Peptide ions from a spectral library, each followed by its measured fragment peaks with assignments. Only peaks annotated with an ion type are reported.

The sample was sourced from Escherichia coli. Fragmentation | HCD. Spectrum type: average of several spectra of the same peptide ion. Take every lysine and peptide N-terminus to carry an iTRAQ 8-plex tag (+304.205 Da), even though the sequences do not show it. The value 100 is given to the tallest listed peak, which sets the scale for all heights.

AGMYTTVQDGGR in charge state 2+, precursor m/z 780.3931
101.071; 3 <imm(Q)>
129.112; 2 <imm(R)>
136.076; 11 <imm(Y)>
158.092; 16 <y(1)-NH3>
175.119; 32 <y(1)>
215.117; 4 <y(2)-NH3>
272.136; 6 <y(3)-NH3>
289.162; 100 <y(3)>
305.209; 26 <cleaved tag>
376.248; 43 <b(1)>
387.162; 4 <y(4)-NH3>
404.189; 5 <y(4)>
433.269; 19 <b(2)>
532.244; 4 <y(5)>
536.315; 5 <a(3)>
564.311; 11 <b(3)>
631.314; 4 <y(6)>
727.369; 6 <b(4)>
732.354; 4 <y(7)>
833.409; 8 <y(8)>
996.475; 13 <y(9)>
1127.514; 4 <y(10)>
1184.546; 24 <y(11)>
ID confidence: very strong

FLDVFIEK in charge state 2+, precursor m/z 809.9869
102.056; 33 <imm(E)>
305.212; 67 <cleaved tag>
424.290; 18 <a(1)>
451.320; 100 <y(1)>
452.278; 79 <b(1)>
565.366; 18 <b(2)>
580.365; 20 <y(2)>
680.396; 75 <b(3)>
693.443; 19 <y(3)>
840.521; 17 <y(4)>
898.535; 10 <a(5)>
926.535; 30 <b(5)>
939.597; 9 <y(5)>
1167.701; 10 <y(7)>
1168.670; 12 <b(7)>
ID confidence: very strong

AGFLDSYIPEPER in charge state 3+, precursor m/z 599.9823
102.056; 6 <imm(E)>
136.076; 100 <imm(Y)>
158.093; 3 <y(1)-NH3>
175.120; 33 <y(1)>
185.057; 3 <DS-H2O internal>
199.108; 18 <PE-CO internal>
203.067; 2 <DS internal>
223.109; 5 <SY-CO internal>
227.103; 19 <PE internal>
229.119; 5 <LD internal>
251.103; 2 <SY internal>
287.137; 2 <y(2)-NH3>
304.164; 1 <y(2)>
305.210; 8 <cleaved tag>
314.160; 12 <y(5)++>
348.254; 1 <a(1)>
376.248; 21 <b(1)>
384.189; 22 <y(3)-NH3>
401.216; 48 <y(3)>
433.212; 2 <GFLD internal>
433.270; 22 <b(2)>
512.250; 2 <y(4)-H2O>
530.259; 6 <y(4)>
552.344; 11 <a(3)>
580.339; 38 <b(3)>
610.286; 4 <y(5)-NH3>
627.313; 97 <y(5)>
665.424; 2 <a(4)>
693.424; 10 <b(4)>
740.396; 10 <y(6)>
808.451; 20 <b(5)>
867.490; 3 <a(6)>
877.473; 21 <b(6)-H2O>
895.482; 19 <b(6)>
903.460; 3 <y(7)>
990.492; 3 <y(8)>
1030.548; 7 <a(7)>
1040.532; 6 <b(7)-H2O>
1058.548; 7 <b(7)>
1105.519; 3 <y(9)>
ID confidence: very strong